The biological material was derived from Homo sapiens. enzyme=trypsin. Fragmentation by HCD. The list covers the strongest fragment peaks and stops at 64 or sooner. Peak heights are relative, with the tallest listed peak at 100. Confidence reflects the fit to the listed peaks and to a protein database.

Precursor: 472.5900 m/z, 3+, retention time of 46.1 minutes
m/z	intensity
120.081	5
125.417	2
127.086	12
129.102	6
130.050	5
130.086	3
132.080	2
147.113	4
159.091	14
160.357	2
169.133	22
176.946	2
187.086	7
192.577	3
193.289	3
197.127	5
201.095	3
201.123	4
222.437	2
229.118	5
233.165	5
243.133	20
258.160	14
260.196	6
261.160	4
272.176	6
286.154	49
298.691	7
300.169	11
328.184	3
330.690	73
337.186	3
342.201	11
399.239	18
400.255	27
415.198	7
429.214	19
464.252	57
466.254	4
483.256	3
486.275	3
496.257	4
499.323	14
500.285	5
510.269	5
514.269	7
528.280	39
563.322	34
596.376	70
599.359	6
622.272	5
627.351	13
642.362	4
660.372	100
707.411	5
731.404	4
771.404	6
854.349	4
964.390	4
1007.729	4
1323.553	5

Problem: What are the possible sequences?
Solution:
- VWLEVEPVGM[Oxidation]LK	confident, 99%

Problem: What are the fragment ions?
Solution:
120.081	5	unassigned
125.417	2	unassigned
127.086	12	unassigned
129.102	6	y1-H2O
130.050	5	unassigned
130.086	3	y1-NH3
132.080	2	unassigned
147.113	4	y1
159.091	14	Imm-W
160.357	2	unassigned
169.133	22	int PV-CO
176.946	2	unassigned
187.086	7	unassigned
192.577	3	unassigned
193.289	3	unassigned
197.127	5	int PV
201.095	3	unassigned
201.123	4	int EV-CO
222.437	2	unassigned
229.118	5	int EV
233.165	5	unassigned
243.133	20	int LE
258.160	14	a2
260.196	6	y2
261.160	4	unassigned
272.176	6	int WL-CO
286.154	49	b2
298.691	7	y6-CH4SO++
300.169	11	int WL
328.184	3	unassigned
330.690	73	y6++
337.186	3	unassigned
342.201	11	int LEV
399.239	18	b3
400.255	27	y4-CH4SO
415.198	7	unassigned
429.214	19	int WLE
464.252	57	y4
466.254	4	unassigned
483.256	3	unassigned
486.275	3	unassigned
496.257	4	unassigned
499.323	14	y5-CH4SO
500.285	5	a4
510.269	5	b4-H2O
514.269	7	int PVGM[Oxidation]L
528.280	39	b4
563.322	34	y5
596.376	70	y6-CH4SO
599.359	6	unassigned
622.272	5	unassigned
627.351	13	b5
642.362	4	unassigned
660.372	100	y6
707.411	5	unassigned
731.404	4	unassigned
771.404	6	y7-H2O
854.349	4	unassigned
964.390	4	unassigned
1007.729	4	unassigned
1323.553	5	unassigned

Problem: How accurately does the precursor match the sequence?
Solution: The deviation from the calculated m/z of 472.5916 is -3.4 ppm.

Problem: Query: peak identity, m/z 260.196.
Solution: m/z 260.196 is labelled y2, which refers to the last 2 residues (LK), charge 1+.